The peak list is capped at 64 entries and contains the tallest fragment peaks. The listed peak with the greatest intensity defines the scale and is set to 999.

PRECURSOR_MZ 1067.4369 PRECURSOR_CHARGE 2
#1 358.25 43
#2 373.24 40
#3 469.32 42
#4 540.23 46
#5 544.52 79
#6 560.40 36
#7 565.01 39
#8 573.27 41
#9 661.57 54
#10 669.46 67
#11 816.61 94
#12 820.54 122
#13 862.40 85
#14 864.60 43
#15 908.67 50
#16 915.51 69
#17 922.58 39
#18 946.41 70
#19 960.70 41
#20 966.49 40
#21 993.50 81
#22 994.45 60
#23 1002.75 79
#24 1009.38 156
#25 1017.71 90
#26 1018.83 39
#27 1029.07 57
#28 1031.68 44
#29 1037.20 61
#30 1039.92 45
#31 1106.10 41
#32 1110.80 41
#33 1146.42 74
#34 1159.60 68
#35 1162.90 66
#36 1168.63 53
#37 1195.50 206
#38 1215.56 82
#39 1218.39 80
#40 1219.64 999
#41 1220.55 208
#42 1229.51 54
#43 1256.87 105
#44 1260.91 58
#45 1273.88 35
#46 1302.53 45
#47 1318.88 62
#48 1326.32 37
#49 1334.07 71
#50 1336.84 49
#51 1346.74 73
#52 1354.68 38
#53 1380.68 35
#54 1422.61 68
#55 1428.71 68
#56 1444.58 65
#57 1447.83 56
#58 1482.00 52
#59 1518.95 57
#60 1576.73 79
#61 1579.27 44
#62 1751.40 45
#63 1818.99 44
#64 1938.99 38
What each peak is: 862.40 -> y8, 993.50 -> y9 +M, 1219.64 -> y11 +PE, 1576.73 -> y14 +EEV, 1818.99 -> y16 +LE, 816.61 -> b6, 915.51 -> b7 +V, 820.54 -> b13²⁺, 669.46 -> b5-H2O, 994.45 -> y9 M+1, 1220.55 -> y11 M+1
Sequence: EWLEEEVPEMDHDGQFSG - 99%
Elemental formula: C92H128N22O35S
Cleavages seen: 7 of 17
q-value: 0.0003
Protein: HD domain-containing protein (FQA18_16335, A0A558G785)
Location: 213-230

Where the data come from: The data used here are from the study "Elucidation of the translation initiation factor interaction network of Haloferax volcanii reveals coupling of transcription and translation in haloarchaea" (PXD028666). The specimen is from Haloferax volcanii. Recorded for this sample: material: cytoplasmic extract, nickel affinity eluate; extract: His6-tag co-affinity isolation, tryptic digest. Enzymatic digestion was performed using trypsin. Spectra from LTQ Orbitrap Velos, fragmentation method CID. Fragment masses are of low resolution, good to about 0.5 m/z.